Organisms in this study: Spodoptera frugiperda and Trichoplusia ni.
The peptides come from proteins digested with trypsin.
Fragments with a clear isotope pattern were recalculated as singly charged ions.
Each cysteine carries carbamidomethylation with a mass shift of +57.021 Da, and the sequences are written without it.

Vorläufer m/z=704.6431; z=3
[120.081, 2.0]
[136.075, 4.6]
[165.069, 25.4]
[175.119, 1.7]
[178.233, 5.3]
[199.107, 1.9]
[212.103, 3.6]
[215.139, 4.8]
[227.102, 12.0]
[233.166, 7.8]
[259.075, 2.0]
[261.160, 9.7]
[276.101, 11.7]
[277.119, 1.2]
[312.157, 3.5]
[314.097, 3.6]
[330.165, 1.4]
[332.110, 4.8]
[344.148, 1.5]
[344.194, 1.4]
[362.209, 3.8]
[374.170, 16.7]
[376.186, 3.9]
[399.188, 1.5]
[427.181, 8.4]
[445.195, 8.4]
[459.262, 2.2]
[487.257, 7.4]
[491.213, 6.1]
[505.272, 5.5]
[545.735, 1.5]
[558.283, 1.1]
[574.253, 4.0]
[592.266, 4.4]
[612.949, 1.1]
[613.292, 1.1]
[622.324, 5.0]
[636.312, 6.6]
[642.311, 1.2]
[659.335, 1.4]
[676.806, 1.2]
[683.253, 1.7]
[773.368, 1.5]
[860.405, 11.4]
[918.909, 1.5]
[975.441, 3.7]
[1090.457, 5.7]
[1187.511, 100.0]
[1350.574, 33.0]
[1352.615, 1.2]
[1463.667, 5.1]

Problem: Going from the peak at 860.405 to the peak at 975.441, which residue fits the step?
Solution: Subtraction gives 115.036, which matches the residue mass of aspartate (D) (115.027).

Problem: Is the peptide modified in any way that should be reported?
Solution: Yes, it is modified: oxidation on M1.

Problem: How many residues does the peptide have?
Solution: A total of 18 residues.

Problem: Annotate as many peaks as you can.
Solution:
120.081 imm F
136.075 imm Y
175.119 y1
199.107 PE-CO internal
212.103 b2-CH4SO
227.102 PE internal
233.166 FL-CO internal
259.075 b2-NH3
261.160 FL internal
276.101 b2
277.119 EF internal
374.170 PEF internal
487.257 y5-H2O
505.272 y5
545.735 y10²⁺
612.949 y16³⁺
636.312 y6
773.368 y7
860.405 y8
918.909 y16²⁺
975.441 y9
1090.457 y10
1187.511 y11
1350.574 y12
1463.667 y13

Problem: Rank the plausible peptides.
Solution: M[Oxidation]QPEFLYPDDSHMASTAR (firm)